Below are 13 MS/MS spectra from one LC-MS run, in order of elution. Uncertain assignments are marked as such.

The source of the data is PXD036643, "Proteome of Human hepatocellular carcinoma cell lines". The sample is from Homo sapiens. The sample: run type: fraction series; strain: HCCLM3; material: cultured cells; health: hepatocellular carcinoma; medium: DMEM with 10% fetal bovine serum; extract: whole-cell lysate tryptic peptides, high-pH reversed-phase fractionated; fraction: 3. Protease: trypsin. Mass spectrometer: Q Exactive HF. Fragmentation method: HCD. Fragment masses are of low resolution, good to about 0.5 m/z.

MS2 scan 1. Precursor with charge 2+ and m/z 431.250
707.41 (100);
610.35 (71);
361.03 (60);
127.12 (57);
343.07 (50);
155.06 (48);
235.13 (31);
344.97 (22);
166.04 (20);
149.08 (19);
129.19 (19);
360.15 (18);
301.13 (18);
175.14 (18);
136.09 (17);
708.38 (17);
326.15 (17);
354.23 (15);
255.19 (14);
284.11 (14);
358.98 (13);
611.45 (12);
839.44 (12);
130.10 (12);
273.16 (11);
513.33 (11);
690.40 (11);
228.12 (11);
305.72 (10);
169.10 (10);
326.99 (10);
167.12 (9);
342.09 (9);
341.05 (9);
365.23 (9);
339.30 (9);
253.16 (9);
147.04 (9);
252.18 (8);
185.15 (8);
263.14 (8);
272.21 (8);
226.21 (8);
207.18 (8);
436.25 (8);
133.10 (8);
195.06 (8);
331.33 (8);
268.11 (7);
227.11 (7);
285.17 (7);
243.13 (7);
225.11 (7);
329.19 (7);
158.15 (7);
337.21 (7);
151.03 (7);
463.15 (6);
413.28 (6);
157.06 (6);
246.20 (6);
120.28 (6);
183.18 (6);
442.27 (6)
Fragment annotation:
mz,ion
175.14,y1
272.21,y2
343.07,y3
442.27,y4
513.33,y5
610.35,y6
305.72,y6(2+)
707.41,y7
354.23,y7(2+)
155.06,b2
252.18,b3
157.06,y1-18
158.15,y1-17
326.15,y3-17
690.40,y7-17
127.12,a2
611.45,y6 M+1
708.38,y7 M+1
Top candidate: GPPPAVAPR (confidence 99%)
Share of listed intensity explained: 46%; Backbone bonds with an ion: 7 of 8; Organism: Homo sapiens

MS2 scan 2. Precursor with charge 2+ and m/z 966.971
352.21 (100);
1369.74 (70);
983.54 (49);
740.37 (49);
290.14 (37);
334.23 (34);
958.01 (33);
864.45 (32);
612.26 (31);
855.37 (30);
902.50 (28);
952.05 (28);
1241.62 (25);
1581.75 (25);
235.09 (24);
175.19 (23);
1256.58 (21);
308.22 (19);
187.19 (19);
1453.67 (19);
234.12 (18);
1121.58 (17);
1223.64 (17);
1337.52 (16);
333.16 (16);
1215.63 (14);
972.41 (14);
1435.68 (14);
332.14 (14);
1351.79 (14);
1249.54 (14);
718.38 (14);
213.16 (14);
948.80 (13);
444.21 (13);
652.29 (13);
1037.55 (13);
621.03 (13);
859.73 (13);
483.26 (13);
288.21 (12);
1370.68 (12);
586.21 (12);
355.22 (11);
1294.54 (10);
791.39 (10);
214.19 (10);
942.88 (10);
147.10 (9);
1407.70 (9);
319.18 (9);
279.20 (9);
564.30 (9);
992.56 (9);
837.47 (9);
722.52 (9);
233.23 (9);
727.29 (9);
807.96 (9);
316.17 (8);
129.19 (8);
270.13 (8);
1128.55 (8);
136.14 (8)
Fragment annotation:
mz,ion
147.10,y1
333.16,y2
718.38,y5
855.37,y6
983.54,y7
1256.58,y10
1369.74,y11
1581.75,y13
791.39,y13(2+)
352.21,b3
564.30,b5
1215.63,b11
129.19,y1-18
316.17,y2-17
444.21,y3-17
837.47,y6-18
334.23,b3-18
187.19,a2
958.01,precursor-18(2+)
1370.68,y11 M+1
Top candidate: TLHPDLGTDKDKEQWK, carrying a sodium ion in place of a proton (+21.982 Da) at an undetermined site (confidence 90%)
Organism: Homo sapiens

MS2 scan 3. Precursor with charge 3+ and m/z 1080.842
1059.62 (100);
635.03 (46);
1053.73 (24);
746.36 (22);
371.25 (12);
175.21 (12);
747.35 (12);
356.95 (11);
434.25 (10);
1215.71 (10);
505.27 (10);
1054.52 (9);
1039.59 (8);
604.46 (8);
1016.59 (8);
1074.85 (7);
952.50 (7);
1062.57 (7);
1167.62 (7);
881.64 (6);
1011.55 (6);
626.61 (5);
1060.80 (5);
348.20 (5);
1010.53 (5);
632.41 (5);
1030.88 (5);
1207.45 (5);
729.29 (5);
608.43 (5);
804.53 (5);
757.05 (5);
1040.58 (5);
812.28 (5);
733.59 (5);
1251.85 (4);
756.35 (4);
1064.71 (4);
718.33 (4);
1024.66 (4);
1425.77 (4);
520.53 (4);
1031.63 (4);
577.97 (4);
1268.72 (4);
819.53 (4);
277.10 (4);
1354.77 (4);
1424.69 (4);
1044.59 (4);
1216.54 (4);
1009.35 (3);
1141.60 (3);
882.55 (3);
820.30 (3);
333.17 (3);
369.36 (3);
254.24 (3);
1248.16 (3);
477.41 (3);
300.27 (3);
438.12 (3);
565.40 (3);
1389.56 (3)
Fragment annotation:
mz,ion
175.21,y1
371.25,y3
356.95,y6(2+)
577.97,y11(2+)
1268.72,y12
635.03,y12(2+)
756.35,y15(2+)
254.24,b2
632.41,b5
746.36,b6
1039.59,b9
1167.62,b10
952.50,y9-17
1141.60,y22-18(2+)
1011.55,a9
747.35,b6 M+1
1040.58,b9 M+1
Top candidate: RPQYSNPPVQGEVM[Oxidation]EGADNQGAGEQGRPVR selected as M+1 (confidence 65%); something else (confidence 35%)

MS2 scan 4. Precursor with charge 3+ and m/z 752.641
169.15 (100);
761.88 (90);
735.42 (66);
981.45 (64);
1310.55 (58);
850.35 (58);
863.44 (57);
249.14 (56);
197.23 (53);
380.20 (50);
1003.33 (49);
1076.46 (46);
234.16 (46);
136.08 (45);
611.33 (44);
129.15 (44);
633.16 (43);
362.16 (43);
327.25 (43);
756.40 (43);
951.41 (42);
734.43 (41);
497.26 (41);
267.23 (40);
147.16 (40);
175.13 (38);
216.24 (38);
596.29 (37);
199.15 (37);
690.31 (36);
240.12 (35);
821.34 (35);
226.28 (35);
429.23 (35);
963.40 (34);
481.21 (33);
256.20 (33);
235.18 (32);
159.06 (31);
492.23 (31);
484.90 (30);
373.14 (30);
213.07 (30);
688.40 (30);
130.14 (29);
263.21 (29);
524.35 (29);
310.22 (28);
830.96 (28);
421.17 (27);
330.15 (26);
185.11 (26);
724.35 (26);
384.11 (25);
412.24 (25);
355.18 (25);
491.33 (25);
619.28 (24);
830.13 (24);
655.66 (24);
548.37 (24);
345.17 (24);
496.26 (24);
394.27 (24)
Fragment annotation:
mz,ion
147.16,y1
234.16,y2
481.21,y4
596.29,y5
724.35,y6
981.45,y8
491.33,y8(2+)
761.88,y12(2+)
951.41,y15(2+)
159.06,b2
256.20,b3
355.18,b4
734.43,b7
484.90,b9(2+)
129.15,y1-18
Top candidate: TGPVLEHPDC[Carbamidomethyl]FPC[Carbamidomethyl]QDC[Carbamidomethyl]SSK with a sodium ion in place of a proton (+21.982 Da); the site is not settled (confidence 90%)
Organism: Homo sapiens

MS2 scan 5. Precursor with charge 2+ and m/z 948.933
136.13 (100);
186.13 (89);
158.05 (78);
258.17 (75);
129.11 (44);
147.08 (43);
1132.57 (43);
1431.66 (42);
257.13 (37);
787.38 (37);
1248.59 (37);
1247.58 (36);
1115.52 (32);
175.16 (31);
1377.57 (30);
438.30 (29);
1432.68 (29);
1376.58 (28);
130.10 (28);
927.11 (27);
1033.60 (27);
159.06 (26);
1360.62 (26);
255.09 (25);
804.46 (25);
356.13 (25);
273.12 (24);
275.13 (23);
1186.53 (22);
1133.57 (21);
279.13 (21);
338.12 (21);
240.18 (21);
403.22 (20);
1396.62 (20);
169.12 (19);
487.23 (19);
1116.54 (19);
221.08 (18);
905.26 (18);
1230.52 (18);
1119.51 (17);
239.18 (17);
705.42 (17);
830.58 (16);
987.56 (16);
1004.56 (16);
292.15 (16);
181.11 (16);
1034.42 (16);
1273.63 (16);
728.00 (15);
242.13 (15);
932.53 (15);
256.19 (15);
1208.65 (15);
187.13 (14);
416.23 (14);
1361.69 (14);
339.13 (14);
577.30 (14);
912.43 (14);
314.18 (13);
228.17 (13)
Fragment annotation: -
Top candidate: unassigned

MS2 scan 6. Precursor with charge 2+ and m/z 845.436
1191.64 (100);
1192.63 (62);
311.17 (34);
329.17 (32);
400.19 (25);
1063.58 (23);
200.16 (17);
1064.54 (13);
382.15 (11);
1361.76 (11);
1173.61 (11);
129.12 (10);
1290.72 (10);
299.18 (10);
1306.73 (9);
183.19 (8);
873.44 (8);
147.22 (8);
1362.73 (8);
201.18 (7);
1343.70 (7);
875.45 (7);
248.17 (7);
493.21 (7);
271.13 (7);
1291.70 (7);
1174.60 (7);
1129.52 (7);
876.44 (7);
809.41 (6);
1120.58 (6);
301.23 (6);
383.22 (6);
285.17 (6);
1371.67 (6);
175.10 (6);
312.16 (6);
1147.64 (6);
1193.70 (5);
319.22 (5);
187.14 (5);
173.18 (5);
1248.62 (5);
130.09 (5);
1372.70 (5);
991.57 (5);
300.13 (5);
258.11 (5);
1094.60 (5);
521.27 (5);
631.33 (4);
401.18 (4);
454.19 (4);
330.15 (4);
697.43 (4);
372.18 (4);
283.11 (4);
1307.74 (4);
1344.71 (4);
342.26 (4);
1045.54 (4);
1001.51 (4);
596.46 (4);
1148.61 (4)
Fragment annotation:
mz,ion
147.22,y1
248.17,y2
319.22,y3
809.41,y7
1094.60,y10
1191.64,y11
1290.72,y12
1361.76,y13
329.17,b3
400.19,b4
1129.52,b11
1371.67,b13
129.12,y1-18
1173.61,y11-18
183.19,b2-18
311.17,b3-18
382.15,b4-18
173.18,a2
372.18,a4
401.18,b4 M+1
1192.63,y11 M+1
1291.70,y12 M+1
1362.73,y13 M+1
1372.70,b13 M+1
Top candidate: EAQAVPATLPELEATK + a sodium ion in place of a proton (+21.982 Da) (site open) (confidence 90%)
Organism: Homo sapiens

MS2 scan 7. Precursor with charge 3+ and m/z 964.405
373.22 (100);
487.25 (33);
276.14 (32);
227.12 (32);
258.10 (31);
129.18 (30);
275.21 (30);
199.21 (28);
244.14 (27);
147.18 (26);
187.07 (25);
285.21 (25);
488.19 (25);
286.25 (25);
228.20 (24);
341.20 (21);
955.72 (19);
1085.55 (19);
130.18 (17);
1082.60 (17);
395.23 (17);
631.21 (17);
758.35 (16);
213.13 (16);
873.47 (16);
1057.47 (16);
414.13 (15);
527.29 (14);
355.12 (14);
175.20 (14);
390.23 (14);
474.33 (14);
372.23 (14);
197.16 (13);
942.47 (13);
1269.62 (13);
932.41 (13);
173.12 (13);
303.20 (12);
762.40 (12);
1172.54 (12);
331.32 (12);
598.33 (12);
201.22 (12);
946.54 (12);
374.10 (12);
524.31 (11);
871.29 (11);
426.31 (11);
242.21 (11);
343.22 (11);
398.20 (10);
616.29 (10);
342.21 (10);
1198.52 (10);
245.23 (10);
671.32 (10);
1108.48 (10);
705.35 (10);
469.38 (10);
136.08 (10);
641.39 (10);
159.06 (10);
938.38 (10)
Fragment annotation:
mz,ion
147.18,y1
276.14,y2
373.22,y3
426.31,y7(2+)
1108.48,y10
187.07,b2
414.13,b4
527.29,b5
942.47,b8
1057.47,b9
1172.54,b10
1085.55,b19(2+)
705.35,y6-17
159.06,a2
258.10,a3
136.08,immonium Y
374.10,y3 M+1
Top candidate: ADVQLFMDDDSYSHHSGLEYADPEK plus a sodium ion in place of a proton (+21.982 Da), site not determined (confidence 90%)
Organism: Homo sapiens

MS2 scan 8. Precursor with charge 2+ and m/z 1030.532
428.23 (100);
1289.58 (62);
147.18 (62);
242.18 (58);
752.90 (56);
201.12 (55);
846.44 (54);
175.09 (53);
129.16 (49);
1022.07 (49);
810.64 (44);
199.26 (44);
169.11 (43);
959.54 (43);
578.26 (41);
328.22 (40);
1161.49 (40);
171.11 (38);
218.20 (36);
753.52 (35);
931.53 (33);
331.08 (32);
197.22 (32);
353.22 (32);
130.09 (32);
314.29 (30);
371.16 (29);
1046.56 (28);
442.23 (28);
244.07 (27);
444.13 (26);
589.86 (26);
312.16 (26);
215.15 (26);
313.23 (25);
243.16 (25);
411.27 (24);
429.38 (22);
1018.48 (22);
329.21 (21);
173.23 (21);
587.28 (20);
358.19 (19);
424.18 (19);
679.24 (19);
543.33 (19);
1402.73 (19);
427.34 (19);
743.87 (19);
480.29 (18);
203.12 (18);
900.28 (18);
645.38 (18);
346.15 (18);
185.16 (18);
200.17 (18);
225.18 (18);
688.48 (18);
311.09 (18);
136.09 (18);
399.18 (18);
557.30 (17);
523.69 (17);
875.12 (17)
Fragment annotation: -
Top candidate: unknown

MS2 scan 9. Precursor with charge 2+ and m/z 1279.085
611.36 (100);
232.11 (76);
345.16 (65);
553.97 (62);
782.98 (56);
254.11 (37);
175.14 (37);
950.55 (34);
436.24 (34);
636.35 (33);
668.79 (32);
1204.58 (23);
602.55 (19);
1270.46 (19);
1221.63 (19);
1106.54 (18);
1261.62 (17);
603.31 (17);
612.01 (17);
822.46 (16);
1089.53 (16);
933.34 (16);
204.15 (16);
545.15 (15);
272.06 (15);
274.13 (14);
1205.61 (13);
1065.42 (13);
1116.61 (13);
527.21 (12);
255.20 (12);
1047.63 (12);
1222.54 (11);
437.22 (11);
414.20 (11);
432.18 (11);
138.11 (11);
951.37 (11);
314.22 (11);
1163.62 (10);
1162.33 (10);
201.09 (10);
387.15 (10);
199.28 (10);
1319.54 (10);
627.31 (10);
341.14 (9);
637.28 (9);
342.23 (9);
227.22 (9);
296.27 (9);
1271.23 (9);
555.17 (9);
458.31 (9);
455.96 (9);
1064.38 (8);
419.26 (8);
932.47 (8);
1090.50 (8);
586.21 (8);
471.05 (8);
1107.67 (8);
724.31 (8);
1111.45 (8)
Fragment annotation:
mz,ion
175.14,y1
436.24,y3
636.35,y5
822.46,y7
1106.54,y9
668.79,y11(2+)
782.98,y13(2+)
1163.62,y20(2+)
232.11,b2
345.16,b3
458.31,b4
419.26,y3-17
932.47,y8-18
1089.53,y9-17
1204.58,y10-17
724.31,y12-18(2+)
527.21,b5-18
204.15,a2
950.55,y8 or y16(2+)
1221.63,y10 or b11
1319.54,y11-17 or b12-17
437.22,y3 M+1
637.28,y5 M+1
1090.50,y9-17 M+1
1107.67,y9 M+1
1205.61,y10-17 M+1
Top candidate: AC[Carbamidomethyl]LISLGYDVEN[Deamidated]DRQGEAEFNR (confidence 90%)
Share of listed intensity explained: 49%; Backbone bonds with an ion: 10 of 21; Organism: Homo sapiens

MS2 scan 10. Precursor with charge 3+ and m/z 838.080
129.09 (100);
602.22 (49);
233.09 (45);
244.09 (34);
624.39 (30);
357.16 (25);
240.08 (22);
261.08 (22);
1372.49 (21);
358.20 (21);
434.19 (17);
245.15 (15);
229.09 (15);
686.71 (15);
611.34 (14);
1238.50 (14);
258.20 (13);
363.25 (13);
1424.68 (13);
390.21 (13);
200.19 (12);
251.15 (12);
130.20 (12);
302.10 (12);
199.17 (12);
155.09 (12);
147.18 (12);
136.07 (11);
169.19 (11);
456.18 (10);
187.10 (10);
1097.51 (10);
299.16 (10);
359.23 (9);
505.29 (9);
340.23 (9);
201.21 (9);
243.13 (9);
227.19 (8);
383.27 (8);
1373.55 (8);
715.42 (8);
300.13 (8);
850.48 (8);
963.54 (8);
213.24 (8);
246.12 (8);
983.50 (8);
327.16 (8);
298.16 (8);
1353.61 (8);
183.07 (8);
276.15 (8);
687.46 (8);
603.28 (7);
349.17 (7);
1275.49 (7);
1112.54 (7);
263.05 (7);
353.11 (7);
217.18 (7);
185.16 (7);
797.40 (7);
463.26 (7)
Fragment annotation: -
Top candidate: not identified

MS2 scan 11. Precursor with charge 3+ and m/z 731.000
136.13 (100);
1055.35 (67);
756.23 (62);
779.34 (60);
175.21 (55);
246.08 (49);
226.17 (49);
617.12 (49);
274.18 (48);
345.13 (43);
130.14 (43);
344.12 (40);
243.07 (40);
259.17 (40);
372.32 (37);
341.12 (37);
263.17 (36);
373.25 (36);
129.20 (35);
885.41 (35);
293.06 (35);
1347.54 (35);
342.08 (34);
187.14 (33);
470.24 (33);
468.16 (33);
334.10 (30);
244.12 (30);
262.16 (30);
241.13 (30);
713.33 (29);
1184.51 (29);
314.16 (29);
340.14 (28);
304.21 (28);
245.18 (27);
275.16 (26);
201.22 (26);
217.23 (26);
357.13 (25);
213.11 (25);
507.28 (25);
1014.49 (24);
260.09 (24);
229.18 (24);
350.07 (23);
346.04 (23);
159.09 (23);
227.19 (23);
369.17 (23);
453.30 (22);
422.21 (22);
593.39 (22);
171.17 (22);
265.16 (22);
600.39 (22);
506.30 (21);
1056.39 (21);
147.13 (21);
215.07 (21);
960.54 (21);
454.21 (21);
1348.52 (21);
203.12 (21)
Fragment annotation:
mz,ion
175.21,y1
304.21,y2
217.23,y3(2+)
756.23,y5
885.41,y6
1055.35,y8
1184.51,y9
1347.54,y10
274.18,b2
345.13,b3
617.12,b6
422.21,b8(2+)
713.33,b7-17
246.08,a2
136.13,immonium Y
1056.39,y8 M+1
1348.52,y10 M+1
Top candidate: C[Carbamidomethyl]LASGQILYEGLEYC[Carbamidomethyl]EER selected as M+1 (confidence 99%)
Share of listed intensity explained: 34%; Backbone bonds with an ion: 11 of 17; Organism: Homo sapiens

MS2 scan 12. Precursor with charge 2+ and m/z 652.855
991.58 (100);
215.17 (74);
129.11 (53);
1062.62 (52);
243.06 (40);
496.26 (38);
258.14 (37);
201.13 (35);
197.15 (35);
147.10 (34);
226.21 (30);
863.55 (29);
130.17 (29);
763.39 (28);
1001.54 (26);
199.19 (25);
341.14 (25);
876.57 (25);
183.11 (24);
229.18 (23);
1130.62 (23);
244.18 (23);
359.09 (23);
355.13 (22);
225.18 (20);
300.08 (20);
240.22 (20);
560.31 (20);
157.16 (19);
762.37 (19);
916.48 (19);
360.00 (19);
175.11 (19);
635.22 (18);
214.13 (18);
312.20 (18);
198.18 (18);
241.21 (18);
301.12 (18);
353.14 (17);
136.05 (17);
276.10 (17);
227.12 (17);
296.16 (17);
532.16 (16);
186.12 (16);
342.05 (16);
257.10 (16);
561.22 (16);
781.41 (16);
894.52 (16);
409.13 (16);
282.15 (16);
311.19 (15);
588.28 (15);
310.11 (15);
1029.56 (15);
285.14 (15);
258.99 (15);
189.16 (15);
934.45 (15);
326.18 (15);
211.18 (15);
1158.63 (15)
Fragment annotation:
mz,ion
147.10,y1
276.10,y2
781.41,y6
894.52,y7
991.58,y8
496.26,y8(2+)
1062.62,y9
243.06,b2
916.48,b8
1029.56,b9
1158.63,b10
129.11,y1-18
258.14,y2-18
763.39,y6-18
225.18,b2-18
296.16,b3-18
215.17,a2
Top candidate: ELAPLQELIEK with a sodium ion in place of a proton (+21.982 Da); the site is not settled (confidence 90%)

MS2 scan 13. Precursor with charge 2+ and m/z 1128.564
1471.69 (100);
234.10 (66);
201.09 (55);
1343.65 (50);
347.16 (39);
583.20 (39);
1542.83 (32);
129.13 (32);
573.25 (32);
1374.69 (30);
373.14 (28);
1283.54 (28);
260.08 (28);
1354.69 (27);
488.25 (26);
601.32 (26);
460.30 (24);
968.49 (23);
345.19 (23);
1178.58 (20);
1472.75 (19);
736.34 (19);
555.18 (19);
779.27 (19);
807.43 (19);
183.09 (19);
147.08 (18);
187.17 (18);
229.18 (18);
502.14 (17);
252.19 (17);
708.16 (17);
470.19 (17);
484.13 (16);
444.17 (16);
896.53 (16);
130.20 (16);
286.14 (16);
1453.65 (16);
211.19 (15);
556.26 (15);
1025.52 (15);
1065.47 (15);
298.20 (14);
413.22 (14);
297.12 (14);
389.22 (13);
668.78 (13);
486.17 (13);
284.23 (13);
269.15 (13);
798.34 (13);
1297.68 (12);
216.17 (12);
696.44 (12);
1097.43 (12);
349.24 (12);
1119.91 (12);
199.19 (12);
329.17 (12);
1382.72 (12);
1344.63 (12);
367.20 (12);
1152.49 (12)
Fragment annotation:
mz,ion
147.08,y1
234.10,y2
347.16,y3
460.30,y4
896.53,y8
1025.52,y9
1374.69,y12
1471.69,y13
736.34,y13(2+)
1542.83,y14
229.18,b2
488.25,b5
601.32,b6
129.13,y1-18
216.17,y2-18
211.19,b2-18
298.20,b3-18
413.22,b4-18
470.19,b5-18
583.20,b6-18
696.44,b7-18
201.09,a2
573.25,a6
1472.75,y13 M+1
Top candidate: EVSDGIIAPGYEEEALTILSK with a sodium ion in place of a proton (+21.982 Da) (unlocalised) (confidence 90%)
Organism: Homo sapiens